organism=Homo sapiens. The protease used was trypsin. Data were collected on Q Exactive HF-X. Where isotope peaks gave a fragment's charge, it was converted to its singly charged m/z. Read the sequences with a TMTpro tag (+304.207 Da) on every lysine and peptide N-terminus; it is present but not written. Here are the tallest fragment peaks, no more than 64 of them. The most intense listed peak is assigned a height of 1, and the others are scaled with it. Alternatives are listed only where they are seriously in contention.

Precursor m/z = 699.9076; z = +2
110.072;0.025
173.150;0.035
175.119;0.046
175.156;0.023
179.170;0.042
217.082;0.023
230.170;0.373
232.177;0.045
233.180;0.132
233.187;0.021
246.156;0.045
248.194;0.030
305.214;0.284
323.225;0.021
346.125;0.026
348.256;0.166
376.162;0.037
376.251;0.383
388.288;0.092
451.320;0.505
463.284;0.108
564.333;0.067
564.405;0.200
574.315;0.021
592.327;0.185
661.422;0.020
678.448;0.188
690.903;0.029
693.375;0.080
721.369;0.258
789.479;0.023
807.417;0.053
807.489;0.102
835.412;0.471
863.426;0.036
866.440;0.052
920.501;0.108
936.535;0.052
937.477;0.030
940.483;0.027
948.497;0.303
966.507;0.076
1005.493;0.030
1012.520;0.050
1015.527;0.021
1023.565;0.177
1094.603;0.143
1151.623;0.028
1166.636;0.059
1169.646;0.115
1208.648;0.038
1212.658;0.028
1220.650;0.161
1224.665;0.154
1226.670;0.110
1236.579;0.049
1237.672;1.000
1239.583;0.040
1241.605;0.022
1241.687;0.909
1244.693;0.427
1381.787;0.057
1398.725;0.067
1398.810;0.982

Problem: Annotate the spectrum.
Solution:
- y1 +K, 451.320
- y2 +L, 564.405
- y3 +N, 678.448
- y4 +E, 807.489
- y5 +E, 936.535
- y6 +S, 1023.565
- b1 +A, 376.251
- b2 +S, 463.284
- b3 +E, 592.327
- b4 +E, 721.369
- b5 +N, 835.412
- b6 +L, 948.497
- y3-NH3, 661.422
- y4-H2O, 789.479
- b3-H2O, 574.315
- a1, 348.256
- a3, 564.333
- a4, 693.375
- a5, 807.417
- a6, 920.501
- precursor-H2O++, 690.903
- precursor, 1398.810
- internal SEE, 346.125
- tag ion, 305.214

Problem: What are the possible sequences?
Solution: ASEENLK (almost certain, 99%)